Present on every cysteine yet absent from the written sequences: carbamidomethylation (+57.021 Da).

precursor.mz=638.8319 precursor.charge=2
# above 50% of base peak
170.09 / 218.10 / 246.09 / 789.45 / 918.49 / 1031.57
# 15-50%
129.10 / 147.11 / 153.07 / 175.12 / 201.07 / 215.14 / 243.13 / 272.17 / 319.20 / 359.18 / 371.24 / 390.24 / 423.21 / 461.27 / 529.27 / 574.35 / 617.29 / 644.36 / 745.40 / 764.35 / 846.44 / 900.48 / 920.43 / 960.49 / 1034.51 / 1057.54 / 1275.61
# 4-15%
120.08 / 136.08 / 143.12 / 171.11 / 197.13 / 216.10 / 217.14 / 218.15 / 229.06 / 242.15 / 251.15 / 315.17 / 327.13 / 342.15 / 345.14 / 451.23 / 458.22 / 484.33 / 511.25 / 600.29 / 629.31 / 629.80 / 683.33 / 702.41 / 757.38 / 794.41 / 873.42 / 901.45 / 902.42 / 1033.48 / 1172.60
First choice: NMIESQIAATAK (0.99)
Mods: none
Calculated monoisotopic mass: 1275.6493 Da
Cleavages seen: 10 of 11
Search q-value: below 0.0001
Order taken from the database: N1-M2
Fragment ions: 129.10 -> y1-18, 147.11 -> y1, 215.14 -> int. IE-28, 216.10 -> int. SQ, 218.10 -> a2, 218.15 -> y2, 229.06 -> b2-17, 242.15 -> int. QI, 243.13 -> int. IE, 246.09 -> b2, 315.17 -> int. AATA, 319.20 -> y3, 327.13 -> int. ESQ-18, 342.15 -> b3-17, 345.14 -> int. ESQ, 359.18 -> b3, 390.24 -> y4, 458.22 -> int. IESQ, 461.27 -> y5, 574.35 -> y6, 702.41 -> y7, 789.45 -> y8, 900.48 -> y9-18, 918.49 -> y9, 1031.57 -> y10

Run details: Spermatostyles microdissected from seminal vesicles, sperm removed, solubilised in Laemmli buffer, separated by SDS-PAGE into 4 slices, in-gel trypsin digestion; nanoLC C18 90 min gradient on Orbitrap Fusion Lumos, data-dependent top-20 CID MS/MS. Sample conditions: organism: Cuerna striata; material: spermatostyles (pooled from several males); extract: SDS-PAGE gel slice, in-gel tryptic digest; fraction: gel slice 3. Cleavage enzyme: trypsin. Mass spectrometer: Orbitrap Fusion Lumos.